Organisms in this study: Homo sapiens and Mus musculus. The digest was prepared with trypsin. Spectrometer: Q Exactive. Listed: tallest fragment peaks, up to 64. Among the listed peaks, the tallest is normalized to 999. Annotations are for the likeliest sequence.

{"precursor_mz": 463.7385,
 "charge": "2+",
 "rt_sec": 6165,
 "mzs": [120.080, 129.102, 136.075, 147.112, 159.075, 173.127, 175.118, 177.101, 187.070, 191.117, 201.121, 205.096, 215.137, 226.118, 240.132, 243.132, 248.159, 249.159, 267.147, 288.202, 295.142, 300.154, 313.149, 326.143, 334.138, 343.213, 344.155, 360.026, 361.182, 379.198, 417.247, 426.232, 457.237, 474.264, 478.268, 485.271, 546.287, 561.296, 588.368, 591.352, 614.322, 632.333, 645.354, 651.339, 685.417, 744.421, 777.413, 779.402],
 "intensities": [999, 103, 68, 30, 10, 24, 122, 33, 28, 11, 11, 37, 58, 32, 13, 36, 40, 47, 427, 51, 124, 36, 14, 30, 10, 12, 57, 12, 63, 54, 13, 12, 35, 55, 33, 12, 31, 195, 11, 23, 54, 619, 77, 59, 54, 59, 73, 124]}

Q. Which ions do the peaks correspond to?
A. 175.12 -> y1 +R, 361.18 -> y3 +GE, 474.26 -> y4 +I, 561.30 -> y5 +S, 632.33 -> y6 +A, 779.40 -> y7 +F, 295.14 -> b2 +FF, 344.16 -> y3-NH3, 457.24 -> y4-NH3, 614.32 -> y6-H2O, 267.15 -> a2, 159.08 -> int AS, 173.13 -> int SI-CO, 187.07 -> int GE, 201.12 -> int SI, 300.15 -> int IGE, 120.08 -> immonium F

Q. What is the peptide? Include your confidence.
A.
- FFASIGER (confidence 99%)
Probably mixed in: FGELVMTK/2 at m/z 462.75, with 147.11 -> y1, 205.10 -> b2, 248.16 -> y2, 334.14 -> b3, 379.20 -> y3, 478.27 -> y4, 546.29 -> b5, 591.35 -> y5, 777.41 -> y7